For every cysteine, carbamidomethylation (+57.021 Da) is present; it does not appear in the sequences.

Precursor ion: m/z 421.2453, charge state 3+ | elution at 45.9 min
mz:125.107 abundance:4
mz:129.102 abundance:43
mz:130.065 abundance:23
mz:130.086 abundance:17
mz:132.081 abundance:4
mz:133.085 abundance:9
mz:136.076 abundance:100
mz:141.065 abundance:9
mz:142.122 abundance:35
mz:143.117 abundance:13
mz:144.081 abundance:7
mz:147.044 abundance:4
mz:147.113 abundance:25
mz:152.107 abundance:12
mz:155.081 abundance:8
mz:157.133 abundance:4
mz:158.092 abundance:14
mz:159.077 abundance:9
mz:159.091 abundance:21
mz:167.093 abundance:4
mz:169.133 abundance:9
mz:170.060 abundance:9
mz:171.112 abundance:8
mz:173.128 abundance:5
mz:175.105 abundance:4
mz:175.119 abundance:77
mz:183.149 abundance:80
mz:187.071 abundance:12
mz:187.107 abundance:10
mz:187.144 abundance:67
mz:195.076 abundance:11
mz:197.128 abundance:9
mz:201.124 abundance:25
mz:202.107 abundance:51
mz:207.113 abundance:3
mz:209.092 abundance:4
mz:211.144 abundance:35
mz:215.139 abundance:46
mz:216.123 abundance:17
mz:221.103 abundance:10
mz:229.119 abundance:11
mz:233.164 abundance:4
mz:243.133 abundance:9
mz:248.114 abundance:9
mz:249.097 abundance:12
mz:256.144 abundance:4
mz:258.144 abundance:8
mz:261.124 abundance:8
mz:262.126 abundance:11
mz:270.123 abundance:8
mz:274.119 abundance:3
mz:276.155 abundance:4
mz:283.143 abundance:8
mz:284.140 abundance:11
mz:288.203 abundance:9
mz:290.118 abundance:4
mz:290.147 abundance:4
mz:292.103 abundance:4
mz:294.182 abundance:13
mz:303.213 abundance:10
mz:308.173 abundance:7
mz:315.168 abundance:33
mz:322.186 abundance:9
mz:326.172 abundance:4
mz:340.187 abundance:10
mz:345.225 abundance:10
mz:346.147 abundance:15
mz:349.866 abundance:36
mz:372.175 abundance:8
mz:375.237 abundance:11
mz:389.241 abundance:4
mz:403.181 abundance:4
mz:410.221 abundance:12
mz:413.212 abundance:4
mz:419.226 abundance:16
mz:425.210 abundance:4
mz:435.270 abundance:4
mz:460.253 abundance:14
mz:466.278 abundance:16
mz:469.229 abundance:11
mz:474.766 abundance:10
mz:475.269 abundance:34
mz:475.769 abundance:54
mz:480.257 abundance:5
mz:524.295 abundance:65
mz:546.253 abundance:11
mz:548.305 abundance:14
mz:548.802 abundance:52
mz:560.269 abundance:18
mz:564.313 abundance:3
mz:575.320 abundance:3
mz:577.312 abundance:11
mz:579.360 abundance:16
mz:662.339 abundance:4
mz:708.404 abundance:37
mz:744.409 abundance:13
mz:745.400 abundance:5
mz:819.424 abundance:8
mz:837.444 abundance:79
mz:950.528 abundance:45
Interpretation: ITPLEELYKR (confidence 99%)
Mods: none; Formula: C58H96N14O17; Calculated monoisotopic mass: 1260.7078 Da; Precursor error: +5.0 ppm; Intensity explained: 43%; Bond coverage: 8 of 9; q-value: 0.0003; Protein's organism: Homo sapiens; Measured neutral mass: 1260.714 Da; Cleavage: one end was not made by the enzyme
Peak identities: [(136.076, "imm Y"), (158.092, "y1-NH3"), (175.119, "y1"), (187.144, "a2"), (197.128, "b2-H2O"), (215.139, "b2"), (294.182, "b3-H2O"), (303.213, "y2"), (340.187, "int PLE"), (349.866, "y8^3"), (372.175, "int LEE"), (410.221, "y6-H2O^2"), (419.226, "y6^2"), (466.278, "y3"), (469.229, "int PLEE"), (475.769, "y7^2"), (524.295, "y8^2"), (579.360, "y4"), (708.404, "y5"), (837.444, "y6"), (950.528, "y7")]

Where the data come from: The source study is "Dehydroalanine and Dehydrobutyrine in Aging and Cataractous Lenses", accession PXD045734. Biological source: Homo sapiens. Recorded for this sample: material: lens fiber cells; extract: urea-insoluble fraction; lens region: outer nucleus. Digestion was done with trypsin. Mass spectrometer Q Exactive, fragmentation HCD.